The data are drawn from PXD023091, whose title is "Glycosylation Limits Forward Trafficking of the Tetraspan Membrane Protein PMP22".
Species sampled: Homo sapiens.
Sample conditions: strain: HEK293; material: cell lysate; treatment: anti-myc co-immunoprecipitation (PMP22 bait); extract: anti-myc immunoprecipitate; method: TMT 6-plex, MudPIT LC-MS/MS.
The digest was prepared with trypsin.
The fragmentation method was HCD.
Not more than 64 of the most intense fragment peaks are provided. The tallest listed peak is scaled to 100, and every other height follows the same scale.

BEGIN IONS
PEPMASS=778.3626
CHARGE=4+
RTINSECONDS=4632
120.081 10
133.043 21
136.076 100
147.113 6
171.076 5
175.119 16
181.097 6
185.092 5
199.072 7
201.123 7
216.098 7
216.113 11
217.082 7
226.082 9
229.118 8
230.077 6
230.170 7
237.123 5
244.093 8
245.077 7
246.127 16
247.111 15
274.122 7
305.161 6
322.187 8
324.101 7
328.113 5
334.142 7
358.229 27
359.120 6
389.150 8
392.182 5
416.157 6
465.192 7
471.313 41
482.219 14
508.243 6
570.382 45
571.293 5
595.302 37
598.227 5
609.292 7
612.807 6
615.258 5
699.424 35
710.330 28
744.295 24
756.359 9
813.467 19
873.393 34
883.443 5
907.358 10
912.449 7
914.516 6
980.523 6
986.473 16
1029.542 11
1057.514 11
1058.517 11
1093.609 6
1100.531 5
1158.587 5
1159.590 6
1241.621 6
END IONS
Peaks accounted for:
175.119	y1
322.187	y2
482.219	y3
595.302	y4
710.330	y5
873.393	y6
986.473	y7
1057.514	y8
358.229	b1
471.313	b2
570.382	b3
699.424	b4
813.467	b5
914.516	b6
1029.542	b7
1158.587	b8
305.161	y2-NH3
465.192	y3-NH3
1241.621	b9-H2O
199.072	internal TD-H2O
201.123	internal VE-CO
216.098	internal NT
217.082	internal TD
226.082	internal EN-H2O
229.118	internal VE
230.077	internal DN
244.093	internal EN
245.077	internal DE
246.127	internal C[Carbamidomethyl]I-CO
274.122	internal C[Carbamidomethyl]I
324.101	internal YC[Carbamidomethyl]
359.120	internal DNE
389.150	internal C[Carbamidomethyl]ID
392.182	internal LYD
120.081	imm. F
133.043	imm. C(cam)
136.076	imm. Y
230.170	intact tag
1058.517	y8 M+1
1159.590	b8 M+1
Best candidate: [TMT6plex]-QLVENTDETYC[Carbamidomethyl]IDNEALYDIC[Carbamidomethyl]FR 99%
Elemental formula: C131[13C]4H205N32[15N]O47S2 | Calculated mass: 3109.4212 Da | Mass error: +0.0 ppm | Explained intensity: 78% | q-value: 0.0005 | Measured neutral mass: 3109.421 Da | Specificity: one end was not made by the enzyme | Order taken from the database: T9-E15